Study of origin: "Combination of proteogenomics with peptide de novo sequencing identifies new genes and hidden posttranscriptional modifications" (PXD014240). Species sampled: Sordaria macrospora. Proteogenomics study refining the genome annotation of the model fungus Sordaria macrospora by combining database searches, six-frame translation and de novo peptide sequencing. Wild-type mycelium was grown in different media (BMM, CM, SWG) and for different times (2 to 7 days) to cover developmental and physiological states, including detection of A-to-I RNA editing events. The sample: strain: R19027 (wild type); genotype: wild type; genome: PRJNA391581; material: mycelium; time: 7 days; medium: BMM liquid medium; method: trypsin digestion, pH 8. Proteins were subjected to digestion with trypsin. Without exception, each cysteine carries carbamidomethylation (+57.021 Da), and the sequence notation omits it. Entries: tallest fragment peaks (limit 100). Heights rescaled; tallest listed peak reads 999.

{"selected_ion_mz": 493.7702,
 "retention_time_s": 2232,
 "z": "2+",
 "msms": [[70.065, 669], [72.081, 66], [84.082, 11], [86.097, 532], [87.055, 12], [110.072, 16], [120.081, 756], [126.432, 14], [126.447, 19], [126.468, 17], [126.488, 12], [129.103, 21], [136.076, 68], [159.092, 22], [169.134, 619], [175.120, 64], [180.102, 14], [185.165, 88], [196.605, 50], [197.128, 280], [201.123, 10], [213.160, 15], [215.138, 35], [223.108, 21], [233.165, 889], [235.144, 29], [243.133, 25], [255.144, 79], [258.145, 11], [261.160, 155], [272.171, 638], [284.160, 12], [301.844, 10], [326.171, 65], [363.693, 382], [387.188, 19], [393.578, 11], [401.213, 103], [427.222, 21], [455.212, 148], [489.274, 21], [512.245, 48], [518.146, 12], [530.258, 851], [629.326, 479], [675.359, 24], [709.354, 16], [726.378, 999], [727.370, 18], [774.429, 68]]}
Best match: FLPVEEPR
Est. probability: 99%
Other contenders: nothing close
PTMs: none
Mass error: +2.6 ppm
Share of listed intensity explained: 92%
Protein match: Pantoate--beta-alanine ligase (SMACR_03747, A0A8S8ZKS7)
Location: 416-423
Measured neutral mass: 985.526 Da
Order not fixed by the main ion series: F1-L2
Peaks accounted for:
* 70.065 = P immonium
* 72.081 = V immonium
* 86.097 = L/I immonium
* 120.081 = F immonium
* 169.134 = internal-PV-CO
* 175.120 = y_1
* 197.128 = internal-PV
* 233.165 = a_2
* 255.144 = y_2-NH3
* 261.160 = b_2
* 272.171 = y_2
* 326.171 = internal-PVE
* 363.693 = y_6++
* 401.213 = y_3
* 455.212 = internal-PVEE
* 512.245 = y_4-H2O
* 530.258 = y_4
* 629.326 = y_5
* 709.354 = y_6-NH3
* 726.378 = y_6